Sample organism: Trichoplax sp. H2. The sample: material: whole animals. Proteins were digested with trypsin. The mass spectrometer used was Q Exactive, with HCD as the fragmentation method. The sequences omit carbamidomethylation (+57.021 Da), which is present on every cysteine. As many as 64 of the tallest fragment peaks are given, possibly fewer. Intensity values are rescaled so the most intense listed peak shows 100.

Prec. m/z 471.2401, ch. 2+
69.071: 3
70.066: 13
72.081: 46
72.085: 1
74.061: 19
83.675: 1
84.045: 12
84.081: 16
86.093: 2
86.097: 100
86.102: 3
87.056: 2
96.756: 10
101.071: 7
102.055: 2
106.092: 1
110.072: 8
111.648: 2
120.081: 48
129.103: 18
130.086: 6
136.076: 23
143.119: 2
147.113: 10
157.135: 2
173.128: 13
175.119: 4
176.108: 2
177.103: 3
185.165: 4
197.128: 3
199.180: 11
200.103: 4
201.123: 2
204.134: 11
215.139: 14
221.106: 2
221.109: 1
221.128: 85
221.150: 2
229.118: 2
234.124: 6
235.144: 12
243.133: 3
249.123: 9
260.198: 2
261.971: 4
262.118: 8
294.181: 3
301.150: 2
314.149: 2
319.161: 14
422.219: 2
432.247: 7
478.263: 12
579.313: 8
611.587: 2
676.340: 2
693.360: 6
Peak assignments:
- 147.113: y1
- 260.198: y2
- 579.313: y5
- 693.360: y6
- 249.123: b2
- 129.103: y1-H2O
- 130.086: y1-NH3
- 74.061: a1
- 221.128: a2
- 234.124: FN-CO internal
- 262.118: FN internal
- 84.081: imm. K-NH3
- 86.097: imm. L/I
- 87.056: imm. N
- 120.081: imm. F
Rank 1: TFNGDFIK, good, 85%; or another sequence or form, speculative, 15%
PTMs: none
Calculated mass: 940.4654 Da
Explained intensity: 55%
Backbone bonds with an ion: 4 of 7
Precursor neutral mass: 940.466 Da
Residues whose order the peaks leave open: T1-F2, G4-F6